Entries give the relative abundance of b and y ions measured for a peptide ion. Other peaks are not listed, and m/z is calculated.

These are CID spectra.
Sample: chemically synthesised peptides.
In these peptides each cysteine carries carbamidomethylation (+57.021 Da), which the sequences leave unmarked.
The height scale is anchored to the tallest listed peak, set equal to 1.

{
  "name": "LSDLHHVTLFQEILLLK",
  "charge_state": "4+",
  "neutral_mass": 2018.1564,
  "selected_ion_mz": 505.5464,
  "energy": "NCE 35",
  "peakList": [[147.113,0.010,"y1"],[187.144,0.010,"y3²⁺"],[201.123,0.030,"b2"],[235.122,0.030,"b6³⁺"],[243.686,0.060,"y4²⁺"],[260.197,0.070,"y2"],[268.145,0.010,"b7³⁺"],[283.650,0.010,"b5²⁺"],[300.228,0.080,"y5²⁺"],[316.150,0.020,"b3"],[339.522,0.020,"b9³⁺"],[364.749,0.280,"y6²⁺"],[373.281,0.230,"y3"],[388.545,0.060,"b10³⁺"],[429.234,0.110,"b4"],[431.231,0.760,"b11³⁺"],[452.238,0.050,"b8²⁺"],[474.245,0.230,"b12³⁺"],[485.297,0.080,"y12³⁺"],[486.365,1.000,"y4"],[508.780,0.020,"b9²⁺"],[511.940,0.050,"b13³⁺"],[530.984,0.010,"y13³⁺"],[549.635,0.140,"b14³⁺"],[558.855,0.020,"y9²⁺"],[566.293,0.040,"b5"],[568.678,0.070,"y14³⁺"],[582.314,0.350,"b10²⁺"],[587.330,0.090,"b15³⁺"],[599.449,0.290,"y5"],[607.021,0.040,"y15³⁺"],[609.379,0.020,"y10²⁺"],[625.024,0.030,"b16³⁺"],[636.031,0.110,"y16³⁺"],[646.343,0.330,"b11²⁺"],[658.913,0.040,"y11²⁺"],[703.352,0.030,"b6"],[710.865,0.690,"b12²⁺"],[727.443,0.020,"y12²⁺"],[728.492,0.300,"y6"],[767.407,0.240,"b13²⁺"],[823.949,0.060,"b14²⁺"],[856.550,0.020,"y7"],[880.491,0.040,"b15²⁺"]]
}

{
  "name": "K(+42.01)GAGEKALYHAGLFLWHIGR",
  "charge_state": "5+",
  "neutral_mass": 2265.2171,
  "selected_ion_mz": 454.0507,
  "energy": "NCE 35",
  "peakList": [[173.116,0.030,"y3²⁺"],[175.119,0.040,"y1"],[223.459,0.030,"y5³⁺"],[228.134,0.020,"b2"],[228.794,0.030,"b7³⁺"],[232.140,0.190,"y2"],[241.645,0.280,"y4²⁺"],[243.121,0.020,"b5²⁺"],[261.154,0.060,"y6³⁺"],[299.171,0.200,"b3"],[307.169,0.060,"b6²⁺"],[310.177,0.030,"y7³⁺"],[334.685,0.120,"y5²⁺"],[342.687,0.060,"b7²⁺"],[345.224,0.610,"y3"],[347.871,0.070,"y8³⁺"],[356.193,0.040,"b4"],[366.878,0.790,"y9³⁺"],[390.557,0.390,"y10³⁺"],[391.227,0.160,"y6²⁺"],[399.229,0.020,"b8²⁺"],[409.216,0.230,"b12³⁺"],[436.244,0.610,"y11³⁺"],[446.910,0.050,"b13³⁺"],[464.761,0.220,"y7²⁺"],[480.761,0.340,"b9²⁺"],[482.283,0.490,"y4"],[485.235,0.170,"b5"],[490.598,0.240,"y12³⁺"],[495.933,0.090,"b14³⁺"],[521.303,0.130,"y8²⁺"],[528.293,0.300,"y13³⁺"],[533.628,0.020,"b15³⁺"],[549.814,1.000,"y9²⁺"],[551.972,0.610,"y14³⁺"],[585.333,0.540,"y10²⁺"],[594.670,0.060,"y15³⁺"],[595.654,0.050,"b16³⁺"],[613.330,0.140,"b6"],[641.341,0.090,"b17³⁺"],[653.862,0.120,"y11²⁺"],[656.692,0.060,"y17³⁺"],[668.363,0.180,"y5"],[669.862,0.160,"b13²⁺"],[680.371,0.020,"y18³⁺"],[684.367,0.010,"b7"],[735.394,0.040,"y12²⁺"],[743.396,0.350,"b14²⁺"],[781.447,0.090,"y6"],[797.452,0.050,"b8"],[799.938,0.120,"b15²⁺"],[827.454,0.010,"y14²⁺"],[892.978,0.020,"b16²⁺"],[960.515,0.040,"b9"],[961.507,0.030,"b17²⁺"]]
}

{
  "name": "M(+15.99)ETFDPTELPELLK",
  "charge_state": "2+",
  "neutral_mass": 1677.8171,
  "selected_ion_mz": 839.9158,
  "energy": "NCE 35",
  "peakList": [[260.197,0.010,"y2"],[277.085,0.090,"b2"],[373.281,0.020,"y3"],[378.133,0.090,"b3"],[520.305,0.020,"y9²⁺"],[525.201,0.030,"b4"],[577.819,0.010,"y10²⁺"],[599.376,0.480,"y5"],[640.228,0.410,"b5"],[701.877,0.020,"y12²⁺"],[712.460,0.270,"y6"],[737.281,0.020,"b6"],[942.551,0.030,"y8"],[967.371,0.170,"b8"],[1039.603,1.000,"y9"],[1080.455,0.320,"b9"],[1154.630,0.420,"y10"],[1301.699,0.270,"y11"],[1306.551,0.020,"b11"],[1402.746,0.190,"y12"],[1419.635,0.070,"b12"],[1532.719,0.070,"b13"]]
}

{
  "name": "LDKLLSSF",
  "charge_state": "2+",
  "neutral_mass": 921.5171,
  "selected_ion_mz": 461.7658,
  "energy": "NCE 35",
  "peakList": [[166.086,0.460,"y1"],[229.118,0.240,"b2"],[235.652,0.010,"b4²⁺"],[253.118,0.210,"y2"],[335.710,0.010,"b6²⁺"],[340.150,0.620,"y3"],[347.710,0.030,"y6²⁺"],[357.213,0.070,"b3"],[379.226,0.060,"b7²⁺"],[405.224,0.040,"y7²⁺"],[453.234,0.420,"y4"],[470.297,0.110,"b4"],[566.318,0.140,"y5"],[583.381,1.000,"b5"],[670.413,0.240,"b6"],[694.413,0.570,"y6"],[757.445,0.400,"b7"],[809.440,0.190,"y7"]]
}

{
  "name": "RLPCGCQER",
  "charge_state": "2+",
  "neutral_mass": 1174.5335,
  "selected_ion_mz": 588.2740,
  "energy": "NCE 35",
  "peakList": [[175.119,0.220,"y1"],[270.192,0.220,"b2"],[304.162,0.050,"y2"],[367.245,0.040,"b3"],[372.668,0.020,"b6²⁺"],[405.155,0.040,"y6²⁺"],[432.220,0.100,"y3"],[436.697,0.090,"b7²⁺"],[453.681,0.270,"y7²⁺"],[501.218,0.080,"b8²⁺"],[510.223,0.200,"y8²⁺"],[527.276,0.270,"b4"],[584.297,0.020,"b5"],[649.272,0.140,"y5"],[744.328,0.270,"b6"],[809.303,0.150,"y6"],[872.387,0.270,"b7"],[906.356,0.900,"y7"],[1001.429,1.000,"b8"],[1019.440,0.530,"y8"]]
}

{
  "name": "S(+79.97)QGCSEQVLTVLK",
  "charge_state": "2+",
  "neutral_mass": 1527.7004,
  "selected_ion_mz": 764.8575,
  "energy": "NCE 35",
  "peakList": [[260.197,0.330,"y2"],[296.064,0.090,"b2"],[353.086,0.090,"b3"],[359.265,0.320,"y3"],[460.313,1.000,"y4"],[465.287,0.020,"y8²⁺"],[508.803,0.020,"y9²⁺"],[513.116,0.150,"b4"],[573.397,0.630,"y5"],[588.818,0.270,"y10²⁺"],[600.148,0.040,"b5"],[617.329,0.220,"y11²⁺"],[672.465,0.300,"y6"],[681.358,0.030,"y12²⁺"],[729.191,0.050,"b6"],[800.524,0.340,"y7"],[857.250,0.040,"b7"],[929.567,0.270,"y8"],[956.318,0.080,"b8"],[1016.599,0.760,"y9"],[1069.402,0.050,"b9"],[1170.450,0.040,"b10"],[1176.629,0.780,"y10"],[1233.651,0.390,"y11"],[1269.518,0.130,"b11"],[1382.602,0.140,"b12"]]
}

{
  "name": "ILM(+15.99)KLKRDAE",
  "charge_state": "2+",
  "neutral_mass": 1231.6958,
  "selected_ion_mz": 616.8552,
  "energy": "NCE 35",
  "peakList": [[430.253,0.125,"y7²⁺"],[490.226,0.375,"y4"],[502.306,0.125,"b4"],[503.771,1.000,"y8²⁺"],[507.810,0.625,"b8²⁺"],[543.329,0.875,"b9²⁺"],[560.313,0.500,"y9²⁺"],[731.405,0.750,"y6"],[859.500,0.500,"y7"],[1006.535,0.125,"y8"]]
}

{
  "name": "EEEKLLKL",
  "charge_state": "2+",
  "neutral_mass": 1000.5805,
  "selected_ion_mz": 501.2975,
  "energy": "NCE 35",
  "peakList": [[243.686,0.109,"y4²⁺"],[259.092,0.152,"b2"],[260.197,0.543,"y2"],[307.734,0.152,"y5²⁺"],[371.703,0.022,"b6²⁺"],[372.255,0.370,"y6²⁺"],[373.281,0.283,"y3"],[388.135,0.109,"b3"],[435.750,1.000,"b7²⁺"],[436.776,0.239,"y7²⁺"],[486.365,0.348,"y4"],[516.230,0.043,"b4"],[614.460,0.283,"y5"],[629.314,0.087,"b5"],[742.398,0.413,"b6"],[743.503,0.674,"y6"],[870.493,0.261,"b7"],[872.545,0.043,"y7"]]
}

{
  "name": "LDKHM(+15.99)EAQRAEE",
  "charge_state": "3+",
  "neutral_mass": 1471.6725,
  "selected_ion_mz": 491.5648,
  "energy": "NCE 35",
  "peakList": [[148.060,0.034,"y1"],[229.118,0.103,"b2"],[321.157,0.034,"b5²⁺"],[385.679,0.103,"b6²⁺"],[416.693,0.052,"y7²⁺"],[421.197,0.224,"b7²⁺"],[485.227,0.241,"b8²⁺"],[504.241,0.052,"y4"],[558.741,0.121,"y9²⁺"],[563.277,0.034,"b9²⁺"],[598.796,0.069,"b10²⁺"],[622.788,0.638,"y10²⁺"],[632.300,0.224,"y5"],[663.317,0.431,"b11²⁺"],[680.302,1.000,"y11²⁺"],[703.337,0.172,"y6"],[832.380,0.069,"y7"]]
}

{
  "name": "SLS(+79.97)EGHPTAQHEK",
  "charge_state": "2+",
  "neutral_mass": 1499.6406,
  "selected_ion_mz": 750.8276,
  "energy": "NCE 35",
  "peakList": [[276.155,0.030,"y2"],[413.214,0.050,"y3"],[474.238,0.060,"y8²⁺"],[541.273,0.030,"y4"],[554.186,0.030,"b5"],[567.270,0.470,"y10²⁺"],[612.310,0.080,"y5"],[613.253,0.030,"b11²⁺"],[650.770,0.410,"y11²⁺"],[677.775,0.220,"b12²⁺"],[691.245,0.400,"b6"],[713.358,0.070,"y6"],[810.410,1.000,"y7"],[889.345,0.030,"b8"],[947.469,0.050,"y8"],[960.382,0.010,"b9"],[1004.491,0.160,"y9"],[1088.441,0.050,"b10"],[1133.533,0.100,"y10"],[1225.500,0.040,"b11"],[1354.542,0.020,"b12"]]
}

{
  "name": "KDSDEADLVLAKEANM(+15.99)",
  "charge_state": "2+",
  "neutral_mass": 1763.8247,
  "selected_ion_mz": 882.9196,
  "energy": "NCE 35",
  "peakList": [[280.096,0.070,"y2"],[351.133,0.080,"y3"],[446.188,0.210,"b4"],[480.176,0.050,"y4"],[543.769,0.010,"b10²⁺"],[560.289,0.010,"y10²⁺"],[575.231,0.060,"b5"],[595.808,0.020,"y11²⁺"],[608.271,0.440,"y5"],[643.335,0.020,"b12²⁺"],[646.268,0.130,"b6"],[660.329,0.020,"y12²⁺"],[679.308,0.560,"y6"],[707.857,0.080,"b13²⁺"],[743.375,0.190,"b14²⁺"],[761.295,0.650,"b7"],[792.392,1.000,"y7"],[800.397,0.600,"b15²⁺"],[818.872,0.180,"y15²⁺"],[874.379,0.720,"b8"],[891.460,0.130,"y8"],[973.447,0.880,"b9"],[1004.544,0.480,"y9"],[1086.531,0.640,"b10"],[1119.571,0.160,"y10"],[1157.568,0.580,"b11"],[1190.609,0.120,"y11"],[1285.663,0.250,"b12"],[1319.651,0.260,"y12"],[1414.706,0.110,"b13"],[1485.743,0.180,"b14"],[1521.710,0.110,"y14"],[1599.786,0.030,"b15"],[1636.737,0.070,"y15"]]
}

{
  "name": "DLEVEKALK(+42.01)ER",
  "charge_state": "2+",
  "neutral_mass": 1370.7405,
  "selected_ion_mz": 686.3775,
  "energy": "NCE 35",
  "peakList": [[229.118,0.180,"b2"],[304.162,0.070,"y2"],[357.687,0.030,"b6²⁺"],[358.161,0.350,"b3"],[393.745,0.070,"y6²⁺"],[449.748,0.060,"b8²⁺"],[457.229,0.140,"b4"],[458.267,0.040,"y7²⁺"],[474.267,0.300,"y3"],[507.801,0.360,"y8²⁺"],[572.322,0.320,"y9²⁺"],[586.272,0.110,"b5"],[587.351,0.510,"y4"],[628.864,0.850,"y10²⁺"],[658.388,1.000,"y5"],[714.367,0.020,"b6"],[785.404,0.160,"b7"],[786.483,0.750,"y6"],[898.488,0.120,"b8"],[915.526,0.850,"y7"],[1014.594,0.310,"y8"],[1068.594,0.060,"b9"],[1143.637,0.090,"y9"],[1197.636,0.060,"b10"]]
}

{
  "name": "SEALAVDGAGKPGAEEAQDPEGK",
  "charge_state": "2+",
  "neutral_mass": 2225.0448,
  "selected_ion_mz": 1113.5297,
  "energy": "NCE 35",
  "peakList": [[430.230,0.510,"y4"],[472.240,0.070,"b5"],[545.257,0.040,"y5"],[571.309,0.050,"b6"],[673.315,0.030,"y6"],[686.336,0.080,"b7"],[706.836,0.020,"y14²⁺"],[743.357,0.010,"b8"],[744.352,0.090,"y7"],[770.866,0.150,"y16²⁺"],[814.394,0.090,"b9"],[841.405,0.020,"b18²⁺"],[871.416,0.130,"b10"],[873.395,0.100,"y8"],[877.913,0.030,"y18²⁺"],[898.919,0.010,"b19²⁺"],[913.432,0.060,"y19²⁺"],[947.445,0.020,"b20²⁺"],[969.974,0.070,"y20²⁺"],[999.511,0.150,"b11"],[1002.437,0.060,"y9"],[1005.492,0.140,"y21²⁺"],[1011.966,0.030,"b21²⁺"],[1040.477,0.050,"b22²⁺"],[1070.014,0.120,"y22²⁺"],[1073.475,0.040,"y10"],[1096.563,0.490,"b12"],[1130.496,0.020,"y11"],[1224.622,0.020,"b14"],[1227.549,1.000,"y12"],[1353.664,0.060,"b15"],[1355.644,0.060,"y13"],[1412.665,0.180,"y14"],[1482.707,0.050,"b16"],[1483.702,0.070,"y15"],[1540.724,0.410,"y16"],[1553.744,0.060,"b17"],[1655.751,0.100,"y17"],[1681.803,0.030,"b18"],[1754.819,0.050,"y18"],[1796.830,0.570,"b19"],[1825.856,0.020,"y19"]]
}